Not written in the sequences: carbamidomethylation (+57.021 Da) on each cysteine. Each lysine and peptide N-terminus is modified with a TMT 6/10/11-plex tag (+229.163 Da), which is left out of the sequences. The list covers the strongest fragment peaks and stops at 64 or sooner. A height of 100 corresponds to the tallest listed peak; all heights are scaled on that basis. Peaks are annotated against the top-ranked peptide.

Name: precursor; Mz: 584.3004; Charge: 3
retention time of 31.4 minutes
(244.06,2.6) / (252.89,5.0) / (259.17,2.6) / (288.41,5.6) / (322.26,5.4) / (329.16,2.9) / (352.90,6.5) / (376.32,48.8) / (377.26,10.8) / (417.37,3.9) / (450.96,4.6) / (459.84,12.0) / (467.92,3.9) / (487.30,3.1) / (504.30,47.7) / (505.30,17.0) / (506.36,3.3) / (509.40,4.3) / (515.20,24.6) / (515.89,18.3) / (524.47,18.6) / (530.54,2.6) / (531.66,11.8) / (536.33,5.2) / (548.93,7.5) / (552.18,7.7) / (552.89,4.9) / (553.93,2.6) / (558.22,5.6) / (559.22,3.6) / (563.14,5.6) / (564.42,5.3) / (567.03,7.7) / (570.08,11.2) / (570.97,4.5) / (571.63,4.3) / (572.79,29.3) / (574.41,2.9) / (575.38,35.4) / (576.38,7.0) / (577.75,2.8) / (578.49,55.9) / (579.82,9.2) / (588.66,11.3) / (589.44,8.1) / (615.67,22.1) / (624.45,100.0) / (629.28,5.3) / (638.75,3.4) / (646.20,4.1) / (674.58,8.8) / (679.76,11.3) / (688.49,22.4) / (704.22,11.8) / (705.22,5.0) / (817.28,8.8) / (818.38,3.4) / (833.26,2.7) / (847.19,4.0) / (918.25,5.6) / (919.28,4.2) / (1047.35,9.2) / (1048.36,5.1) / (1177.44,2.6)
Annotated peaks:
376.32: y1
377.26: y1 13C
459.84: b7^2
467.92: y6^2
487.30: y2-17
504.30: y2
505.30: y2 13C
515.20: b8-18^2
524.47: b8^2
575.38: y3
576.38: y3 13C
578.49: precursor-18^3
579.82: b9-18^2 or y9-18^2
588.66: b9^2 or y9^2
624.45: b10^2
646.20: b4
679.76: b11-18^2 or b11-17^2
688.49: b11^2
704.22: y4
705.22: y4 13C
817.28: b6
818.38: b6 13C
1047.35: b8
1048.36: b8 13C
Sequence: ESEAGNTEEAQK (0.99)
Elemental formula: C66[13C]8H121N17[15N]2O29 | Calculated mass: 1749.8787 Da | Explained intensity: 65% | Cleavages seen: 7 of 11 | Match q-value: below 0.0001 | Species: Mus musculus | Precursor neutral mass: 1749.879 Da

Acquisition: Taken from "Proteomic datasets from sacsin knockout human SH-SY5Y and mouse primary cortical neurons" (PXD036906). Sample: Mus musculus. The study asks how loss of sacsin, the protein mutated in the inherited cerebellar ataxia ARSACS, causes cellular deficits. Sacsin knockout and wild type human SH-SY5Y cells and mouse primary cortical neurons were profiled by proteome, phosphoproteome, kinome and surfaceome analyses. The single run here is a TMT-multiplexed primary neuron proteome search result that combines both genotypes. Peptides were produced with trypsin as the protease. Spectra were acquired by CID fragmentation. Expect fragment mass errors of up to 0.5 m/z.